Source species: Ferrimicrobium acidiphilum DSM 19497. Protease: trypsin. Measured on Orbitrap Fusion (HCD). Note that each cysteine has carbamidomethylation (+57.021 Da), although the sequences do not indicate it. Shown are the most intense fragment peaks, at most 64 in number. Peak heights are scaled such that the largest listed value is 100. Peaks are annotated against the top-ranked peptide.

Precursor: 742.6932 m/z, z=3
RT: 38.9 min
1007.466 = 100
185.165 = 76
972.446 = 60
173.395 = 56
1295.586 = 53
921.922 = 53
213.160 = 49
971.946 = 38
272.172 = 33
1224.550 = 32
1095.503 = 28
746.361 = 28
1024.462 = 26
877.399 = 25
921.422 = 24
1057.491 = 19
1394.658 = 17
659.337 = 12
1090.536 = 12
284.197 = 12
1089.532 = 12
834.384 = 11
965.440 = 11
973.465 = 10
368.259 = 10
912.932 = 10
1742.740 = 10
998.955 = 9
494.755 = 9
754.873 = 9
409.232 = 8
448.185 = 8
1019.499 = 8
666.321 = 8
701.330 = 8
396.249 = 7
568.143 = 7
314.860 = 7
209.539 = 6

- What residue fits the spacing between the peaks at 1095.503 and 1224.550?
  Gap 129.047: glutamate (E), residue mass 129.043.

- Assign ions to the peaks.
  a2 185.165, b2 213.160, y2 272.172, b3 284.197, y3 409.232, internal-SSCL 448.185, b7-18 701.330, y6 746.361, y14^2+ 834.384, y7 877.399, y16^2+ 921.422, y17^2+ 971.946, y17^2+ iso1 972.446, y18-17^2+ 998.955, y18^2+ 1007.466, y8 1024.462, y9 1095.503, y10 1224.550, y11 1295.586, y12 1394.658

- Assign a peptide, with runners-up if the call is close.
  1. LVATSSCLVAEAFMSSYHPR 99%

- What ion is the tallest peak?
  The ion observed at m/z 1007.466 is y18^2+. It represents the last 18 residues (ATSSCLVAEAFMSSYHPR), charge 2+.